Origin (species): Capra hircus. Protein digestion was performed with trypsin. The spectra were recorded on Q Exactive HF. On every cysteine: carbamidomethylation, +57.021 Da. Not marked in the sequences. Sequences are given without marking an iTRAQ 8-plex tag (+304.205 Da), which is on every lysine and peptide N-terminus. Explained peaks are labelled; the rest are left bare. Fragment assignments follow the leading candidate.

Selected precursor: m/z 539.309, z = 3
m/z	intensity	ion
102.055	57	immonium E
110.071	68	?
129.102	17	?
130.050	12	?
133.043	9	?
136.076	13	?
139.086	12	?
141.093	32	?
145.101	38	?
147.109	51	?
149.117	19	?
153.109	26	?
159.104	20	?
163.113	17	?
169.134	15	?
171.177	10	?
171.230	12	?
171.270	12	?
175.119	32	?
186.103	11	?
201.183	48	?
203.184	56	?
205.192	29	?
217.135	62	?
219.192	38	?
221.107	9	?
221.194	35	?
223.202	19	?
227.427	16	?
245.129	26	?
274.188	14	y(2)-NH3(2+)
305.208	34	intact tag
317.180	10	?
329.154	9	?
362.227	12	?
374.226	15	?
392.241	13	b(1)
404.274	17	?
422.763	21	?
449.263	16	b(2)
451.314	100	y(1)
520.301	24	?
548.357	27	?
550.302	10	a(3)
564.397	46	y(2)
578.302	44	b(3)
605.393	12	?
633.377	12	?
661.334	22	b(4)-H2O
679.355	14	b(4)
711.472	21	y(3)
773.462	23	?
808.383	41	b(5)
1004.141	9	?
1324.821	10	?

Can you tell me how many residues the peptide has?
Its length is 9 residues.

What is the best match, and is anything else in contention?
SGETEPFLK (0.99)

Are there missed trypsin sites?
No site was missed.

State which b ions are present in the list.
b1, b2, b3, b4 and b5.

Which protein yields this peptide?
BCL9 like (BCL9L, A0A452DQM2), residues 421 to 429 (shared; other genes: 1).